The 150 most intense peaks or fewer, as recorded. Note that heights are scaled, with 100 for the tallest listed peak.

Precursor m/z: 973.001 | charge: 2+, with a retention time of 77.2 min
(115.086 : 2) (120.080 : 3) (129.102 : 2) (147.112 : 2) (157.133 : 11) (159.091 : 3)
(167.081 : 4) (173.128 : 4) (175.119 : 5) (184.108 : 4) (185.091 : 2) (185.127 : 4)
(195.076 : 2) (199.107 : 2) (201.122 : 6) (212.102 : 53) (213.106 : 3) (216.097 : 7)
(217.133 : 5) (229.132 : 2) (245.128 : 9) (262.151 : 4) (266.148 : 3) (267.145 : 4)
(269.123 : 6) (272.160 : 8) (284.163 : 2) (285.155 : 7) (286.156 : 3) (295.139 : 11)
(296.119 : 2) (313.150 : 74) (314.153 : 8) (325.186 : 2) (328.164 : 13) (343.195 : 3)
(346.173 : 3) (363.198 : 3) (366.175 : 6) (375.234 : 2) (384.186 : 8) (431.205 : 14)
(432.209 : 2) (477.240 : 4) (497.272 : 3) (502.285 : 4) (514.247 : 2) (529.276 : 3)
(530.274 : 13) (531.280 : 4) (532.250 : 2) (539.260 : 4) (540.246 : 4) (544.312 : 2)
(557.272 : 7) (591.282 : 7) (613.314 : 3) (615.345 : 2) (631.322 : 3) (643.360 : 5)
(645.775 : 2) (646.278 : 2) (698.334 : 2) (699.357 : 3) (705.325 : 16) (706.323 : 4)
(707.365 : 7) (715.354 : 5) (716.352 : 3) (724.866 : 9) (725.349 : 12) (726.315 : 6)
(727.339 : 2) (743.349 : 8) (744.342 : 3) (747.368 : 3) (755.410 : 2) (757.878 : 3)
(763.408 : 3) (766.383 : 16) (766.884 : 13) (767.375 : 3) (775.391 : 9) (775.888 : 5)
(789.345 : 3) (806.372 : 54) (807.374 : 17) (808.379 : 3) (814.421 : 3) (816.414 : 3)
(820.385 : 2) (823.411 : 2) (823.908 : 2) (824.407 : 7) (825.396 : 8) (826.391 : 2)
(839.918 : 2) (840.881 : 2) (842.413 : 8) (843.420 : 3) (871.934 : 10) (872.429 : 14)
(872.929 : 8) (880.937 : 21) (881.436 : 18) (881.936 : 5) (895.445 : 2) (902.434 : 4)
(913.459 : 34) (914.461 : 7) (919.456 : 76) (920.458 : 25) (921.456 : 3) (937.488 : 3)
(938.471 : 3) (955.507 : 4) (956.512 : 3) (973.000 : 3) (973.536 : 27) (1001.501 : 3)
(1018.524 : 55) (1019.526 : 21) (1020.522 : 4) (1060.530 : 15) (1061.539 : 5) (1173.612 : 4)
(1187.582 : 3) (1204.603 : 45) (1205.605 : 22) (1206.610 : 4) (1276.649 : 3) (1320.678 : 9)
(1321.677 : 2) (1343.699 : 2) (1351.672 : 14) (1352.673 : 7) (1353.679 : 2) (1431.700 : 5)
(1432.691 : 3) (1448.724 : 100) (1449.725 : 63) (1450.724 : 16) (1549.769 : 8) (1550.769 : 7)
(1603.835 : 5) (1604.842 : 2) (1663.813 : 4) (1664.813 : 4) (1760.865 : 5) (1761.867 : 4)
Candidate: AIPNTPFWVITNNNTSR [0.99]
Formula: C87H133N25O26
Calculated mass: 1943.9854 Da
Intensity explained: 75%
Cleavages seen: 15 of 16
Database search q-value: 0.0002
Protein's organism: Vibrio cholerae
Observed mass: 1943.987 Da
Stretches of unproven order: A1-I2
Peak labels: {"120.080": "imm F", "157.133": "a2", "159.091": "imm W", "175.119": "y1", "184.108": "internal PN-CO", "185.127": "b2", "199.107": "internal TP", "212.102": "internal PN", "213.106": "internal PN isotope", "216.097": "internal NT", "217.133": "internal PF-CO", "245.128": "internal PF", "262.151": "y2", "286.156": "internal WV", "295.139": "internal PNT-H2O", "313.150": "internal PNT", "314.153": "internal PNT isotope", "325.186": "internal IPN", "346.173": "y3-NH3", "363.198": "y3", "431.205": "internal PFW", "432.209": "internal PFW isotope", "477.240": "y4", "497.272": "b5", "530.274": "internal PFWV", "531.280": "internal PFWV isotope", "532.250": "internal TPFW", "557.272": "internal PNTPF", "591.282": "y5", "643.360": "internal PFWVI", "705.325": "y6", "706.323": "y6 isotope", "724.866": "y12++", "743.349": "internal PNTPFW", "766.383": "y13-H2O++", "766.884": "y13-H2O++ isotope", "775.391": "y13++", "775.888": "y13++ isotope", "789.345": "y7-NH3", "806.372": "y7", "807.374": "y7 isotope", "808.379": "y7 2nd isotope", "823.411": "y14-H2O++", "823.908": "y14-H2O++ isotope", "871.934": "y15-H2O++", "872.429": "y15-NH3++", "872.929": "y15-NH3++ isotope", "880.937": "y15++", "881.436": "y15++ isotope", "881.936": "y15++ 2nd isotope", "902.434": "y8-NH3", "919.456": "y8", "920.458": "y8 isotope", "921.456": "y8 2nd isotope", "973.000": "precursor++", "1001.501": "y9-NH3", "1018.524": "y9", "1019.526": "y9 isotope", "1020.522": "y9 2nd isotope", "1187.582": "y10-NH3", "1204.603": "y10", "1205.605": "y10 isotope", "1206.610": "y10 2nd isotope", "1351.672": "y11", "1352.673": "y11 isotope", "1353.679": "y11 2nd isotope", "1431.700": "y12-NH3", "1432.691": "y12-NH3 isotope", "1448.724": "y12", "1449.725": "y12 isotope", "1450.724": "y12 2nd isotope", "1549.769": "y13", "1550.769": "y13 isotope", "1663.813": "y14", "1664.813": "y14 isotope", "1760.865": "y15", "1761.867": "y15 isotope"}

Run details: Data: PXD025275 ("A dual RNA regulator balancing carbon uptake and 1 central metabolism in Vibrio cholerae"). The sample was taken from Vibrio cholerae O1 biovar El Tor str. N16961. Recorded for this sample: material: cell lysate immunoprecipitate; genotype: wild type with SPA-tagged vcdP over-expression plasmid; treatment: anti-FLAG pull-down; medium: LB; time: mid-log phase. Proteolysis: trypsin. The measurements used Q Exactive Plus as the mass spectrometer and HCD for fragmentation.